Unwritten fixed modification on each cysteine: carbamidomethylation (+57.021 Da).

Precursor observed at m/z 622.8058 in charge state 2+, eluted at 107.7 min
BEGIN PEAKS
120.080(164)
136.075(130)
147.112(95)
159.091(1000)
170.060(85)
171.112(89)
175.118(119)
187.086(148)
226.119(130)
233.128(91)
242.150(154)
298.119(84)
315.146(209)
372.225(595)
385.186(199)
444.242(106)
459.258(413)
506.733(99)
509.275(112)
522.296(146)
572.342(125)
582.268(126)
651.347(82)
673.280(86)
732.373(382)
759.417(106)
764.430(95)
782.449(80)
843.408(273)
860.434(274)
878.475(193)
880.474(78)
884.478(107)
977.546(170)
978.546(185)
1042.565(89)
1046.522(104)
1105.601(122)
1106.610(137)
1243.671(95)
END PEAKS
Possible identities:
1) (fo)-GIWQCLSPQK (prob. 0.85)
Mods: formylation on the N-terminus; Chemical formula: C55H85N15O16S; Mass error: -3.9 ppm; Matched intensity: 56%; Backbone bonds with an ion: 7 of 9; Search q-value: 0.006; Protein match: RPE-retinal G protein-coupled receptor (RGR, P47804); Position in protein: 275-284; Precursor neutral mass: 1243.597 Da
Fragment annotation: [(147.11, "y_1"), (159.09, "imm W"), (171.11, "a_2"), (226.12, "internal PQ"), (315.15, "internal WQ"), (372.23, "y_3"), (385.19, "b_3"), (459.26, "y_4"), (572.34, "y_5"), (673.28, "b_5"), (732.37, "y_6"), (843.41, "y_7-NH3"), (860.43, "y_7"), (1046.52, "y_8")]

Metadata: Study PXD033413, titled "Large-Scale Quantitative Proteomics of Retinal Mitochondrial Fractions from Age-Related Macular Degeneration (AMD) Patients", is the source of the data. Origin (species): Homo sapiens. Recorded for this sample: material: retinal pigment epithelium, organelle-enriched fraction; clinical group: early AMD (Minnesota Grading System stage 2). Proteolysis: trypsin. Measurements were performed with Orbitrap Fusion Lumos as the instrument.